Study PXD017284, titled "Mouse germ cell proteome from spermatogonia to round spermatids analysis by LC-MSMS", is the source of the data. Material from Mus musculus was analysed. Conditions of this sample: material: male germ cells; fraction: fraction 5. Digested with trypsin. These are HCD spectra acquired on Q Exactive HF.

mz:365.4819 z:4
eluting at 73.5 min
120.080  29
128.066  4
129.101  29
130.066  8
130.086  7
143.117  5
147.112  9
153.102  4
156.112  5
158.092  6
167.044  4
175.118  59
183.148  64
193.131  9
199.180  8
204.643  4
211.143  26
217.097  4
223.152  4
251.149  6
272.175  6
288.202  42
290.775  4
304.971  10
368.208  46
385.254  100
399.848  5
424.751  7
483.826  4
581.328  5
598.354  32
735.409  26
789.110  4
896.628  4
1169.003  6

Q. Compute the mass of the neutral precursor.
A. 1457.898 Da. Working: subtract the proton mass 1.00728 from the m/z, then multiply by 4.

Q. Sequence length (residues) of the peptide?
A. Residues: 12.

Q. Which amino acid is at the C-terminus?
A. Arginine, symbol R.

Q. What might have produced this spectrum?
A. {"KNEILHLILPLR": 0.99}

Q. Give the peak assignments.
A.
m/z 385.254: y3
m/z 183.148: int(LP-CO)
m/z 175.118: y1
m/z 368.208: b6++
m/z 288.202: y2
m/z 598.354: b5
m/z 735.409: b6
m/z 211.143: int(LP)
m/z 193.131: y3++
m/z 424.751: b7++
m/z 251.149: int(LH)
m/z 158.092: y1-NH3
m/z 581.328: b5-NH3

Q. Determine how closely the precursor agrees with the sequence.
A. Theoretical m/z = 365.4843, thus error = -6.7 ppm.

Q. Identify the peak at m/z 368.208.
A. The peak at m/z 368.208 belongs to b6++, i.e. the first 6 residues (KNEILH), charge 2+.

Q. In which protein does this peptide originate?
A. Integrator complex assembly factor WDR73 (Wdr73, Q9CWR1), residues 48 to 59.